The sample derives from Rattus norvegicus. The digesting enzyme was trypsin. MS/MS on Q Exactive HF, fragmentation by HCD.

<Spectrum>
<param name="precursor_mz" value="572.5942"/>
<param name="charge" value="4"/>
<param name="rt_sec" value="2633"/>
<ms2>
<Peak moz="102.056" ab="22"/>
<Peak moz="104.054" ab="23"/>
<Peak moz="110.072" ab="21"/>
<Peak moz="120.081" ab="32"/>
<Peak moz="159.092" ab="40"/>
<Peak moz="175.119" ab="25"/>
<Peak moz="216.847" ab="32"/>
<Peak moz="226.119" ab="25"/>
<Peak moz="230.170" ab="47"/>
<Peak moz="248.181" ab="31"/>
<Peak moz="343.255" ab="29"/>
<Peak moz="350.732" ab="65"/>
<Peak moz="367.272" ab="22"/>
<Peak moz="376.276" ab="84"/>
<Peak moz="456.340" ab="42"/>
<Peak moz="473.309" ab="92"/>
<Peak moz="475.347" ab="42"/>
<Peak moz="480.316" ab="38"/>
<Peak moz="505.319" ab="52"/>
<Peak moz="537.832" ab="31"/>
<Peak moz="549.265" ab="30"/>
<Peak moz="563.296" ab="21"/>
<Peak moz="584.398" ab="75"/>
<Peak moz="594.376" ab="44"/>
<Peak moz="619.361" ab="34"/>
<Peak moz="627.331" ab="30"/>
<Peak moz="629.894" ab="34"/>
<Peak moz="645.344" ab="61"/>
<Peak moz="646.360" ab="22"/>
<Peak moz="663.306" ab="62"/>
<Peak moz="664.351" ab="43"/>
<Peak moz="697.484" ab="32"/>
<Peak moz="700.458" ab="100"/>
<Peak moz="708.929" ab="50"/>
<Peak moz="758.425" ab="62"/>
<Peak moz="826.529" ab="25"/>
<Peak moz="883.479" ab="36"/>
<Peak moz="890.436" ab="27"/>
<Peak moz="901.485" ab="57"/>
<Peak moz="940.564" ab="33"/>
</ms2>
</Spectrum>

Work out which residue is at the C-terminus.
Lysine (K).

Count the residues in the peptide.
15 residues long.

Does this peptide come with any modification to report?
Yes, a TMT 6/10/11-plex tag on the N-terminus, a TMT 6/10/11-plex tag on K14 and a TMT 6/10/11-plex tag on K15.

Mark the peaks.
y4++ at 473.309, y1 at 376.276, b5 at 758.425, b4 at 645.344, y9++ at 708.929, cleaved tag at 230.170, y6++ at 594.376, y7++ at 629.894, y5++ at 537.832, b4-H2O at 627.331, immonium E at 102.056, y2++ at 367.272

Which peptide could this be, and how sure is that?
[+229.1629]-EAQSLISAAIEPDK[+229.1629]K[+229.1629]
How sure: secure

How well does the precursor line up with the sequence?
The calculated m/z comes out at 572.5924, for an error of +3.2 ppm.

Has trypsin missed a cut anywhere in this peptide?
Missed sites: 1, after K14.

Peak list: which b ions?
b4 and b5.